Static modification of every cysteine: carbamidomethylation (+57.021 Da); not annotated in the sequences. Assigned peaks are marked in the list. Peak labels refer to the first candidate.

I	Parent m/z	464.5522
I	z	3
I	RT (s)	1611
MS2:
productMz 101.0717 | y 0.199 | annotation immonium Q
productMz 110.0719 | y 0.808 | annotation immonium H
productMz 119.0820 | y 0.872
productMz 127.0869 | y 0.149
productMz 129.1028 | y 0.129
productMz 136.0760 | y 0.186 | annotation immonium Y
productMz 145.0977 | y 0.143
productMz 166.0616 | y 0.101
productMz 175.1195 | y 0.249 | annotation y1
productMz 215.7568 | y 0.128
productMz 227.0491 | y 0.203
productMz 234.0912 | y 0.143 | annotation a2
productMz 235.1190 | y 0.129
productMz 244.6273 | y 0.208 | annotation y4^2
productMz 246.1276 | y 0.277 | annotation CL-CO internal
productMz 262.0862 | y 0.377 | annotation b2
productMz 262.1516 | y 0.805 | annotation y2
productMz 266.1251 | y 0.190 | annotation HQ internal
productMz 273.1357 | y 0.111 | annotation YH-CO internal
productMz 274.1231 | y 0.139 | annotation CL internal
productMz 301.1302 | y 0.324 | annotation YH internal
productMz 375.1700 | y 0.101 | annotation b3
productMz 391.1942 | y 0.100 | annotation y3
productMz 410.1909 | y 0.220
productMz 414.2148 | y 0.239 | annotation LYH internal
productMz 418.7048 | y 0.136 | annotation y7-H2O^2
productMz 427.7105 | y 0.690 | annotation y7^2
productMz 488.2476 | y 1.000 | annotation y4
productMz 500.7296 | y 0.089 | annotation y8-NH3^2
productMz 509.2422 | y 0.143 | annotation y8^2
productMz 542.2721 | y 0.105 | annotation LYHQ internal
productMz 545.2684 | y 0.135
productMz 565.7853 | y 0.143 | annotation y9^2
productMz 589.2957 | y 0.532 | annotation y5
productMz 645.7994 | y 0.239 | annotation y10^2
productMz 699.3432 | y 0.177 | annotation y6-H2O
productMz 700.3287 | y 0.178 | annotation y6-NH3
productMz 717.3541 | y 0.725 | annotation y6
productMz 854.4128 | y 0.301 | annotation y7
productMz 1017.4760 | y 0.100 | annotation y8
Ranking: {"TCLYHQTPESR": 0.99}
Mods: only the fixed ones; Chemical formula: C58H90N18O20S; Calculated monoisotopic mass: 1390.6299 Da; Matched intensity: 80%; Cleavages seen: 10 of 10; Protein's organism: Methanococcus maripaludis; Neutral mass: 1390.635 Da

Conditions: Taxon: Methanococcus maripaludis. Sample details: strain: JJ (DSM 2067); genome: CP026606; material: cells; medium: McSe medium. Digestion enzyme: trypsin. Spectra were recorded on Q Exactive using HCD fragmentation.